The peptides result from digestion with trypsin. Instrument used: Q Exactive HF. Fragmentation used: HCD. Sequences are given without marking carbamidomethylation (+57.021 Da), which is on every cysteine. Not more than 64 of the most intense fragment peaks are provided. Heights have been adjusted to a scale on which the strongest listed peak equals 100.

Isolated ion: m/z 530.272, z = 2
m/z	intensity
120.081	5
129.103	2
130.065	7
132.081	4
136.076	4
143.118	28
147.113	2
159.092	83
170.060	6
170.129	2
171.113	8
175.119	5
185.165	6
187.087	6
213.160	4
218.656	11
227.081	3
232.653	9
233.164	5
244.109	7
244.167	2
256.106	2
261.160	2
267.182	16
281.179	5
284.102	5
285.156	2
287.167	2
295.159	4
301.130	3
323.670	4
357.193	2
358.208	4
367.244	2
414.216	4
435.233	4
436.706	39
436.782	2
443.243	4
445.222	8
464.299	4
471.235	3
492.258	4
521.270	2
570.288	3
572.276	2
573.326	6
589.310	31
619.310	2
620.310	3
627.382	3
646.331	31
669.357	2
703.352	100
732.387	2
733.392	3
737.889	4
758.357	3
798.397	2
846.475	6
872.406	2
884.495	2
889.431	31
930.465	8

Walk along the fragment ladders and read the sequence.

Precursor at m/z 530.272 and 2+, hence neutral mass 1058.529 Da.

y series from the C-terminal end, starting value H2O + H+ (19.018):
y1 175.119: +156.101 = R
y3 435.233: +260.114 = a gap that could be L/I + M(+15.99), or P + Y
y4 492.258: +57.025 = G
y5 589.310: +97.052 = P
y6 646.331: +57.021 = G
y7 703.352: +57.021 = G
y8 889.431: +186.079 = W
What remains between the final y ion and the whole peptide (MH+)? 170.11 = a gap that could be A + V, or G + L/I

b series, reading in from the N-terminus, initial value a proton (1.007):
b2 171.113: +170.106 = a gap that could be A + V, or G + L/I
b3 357.193: +186.080 = W
b4 414.216: +57.023 = G
b5 471.235: +57.019 = G

These singly charged ions give only part of the sequence: {170.106}WGGPG{260.114}R.

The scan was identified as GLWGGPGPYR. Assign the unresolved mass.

170.106 = GL (calculated 170.106)
260.114 = PY (calculated 260.116)
The whole peptide comes to 1058.530 Da, against 1058.529 measured.

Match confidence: 99%
What each peak is: 703.352 is y7, 159.092 is immonium W, 436.706 is y8-17^2, 646.331 is y6, 589.310 is y5, 889.431 is y8, 143.118 is a2, 171.113 is b2, 445.222 is y8^2, 244.109 is int(WG), 175.119 is y1, 323.670 is y6^2, 295.159 is y5^2, 443.243 is a5, 492.258 is y4, 414.216 is b4, 136.076 is immonium Y, 435.233 is y3, 301.130 is int(WGG), 471.235 is b5, 357.193 is b3, 521.270 is precursor-18^2, 872.406 is y8-17
Likely co-fragmented peptide: LFEVPDPNK [z=2] - 147.113 is y1, 261.160 is b2, 358.208 is y3, 570.288 is y5, 669.357 is y6, 798.397 is y7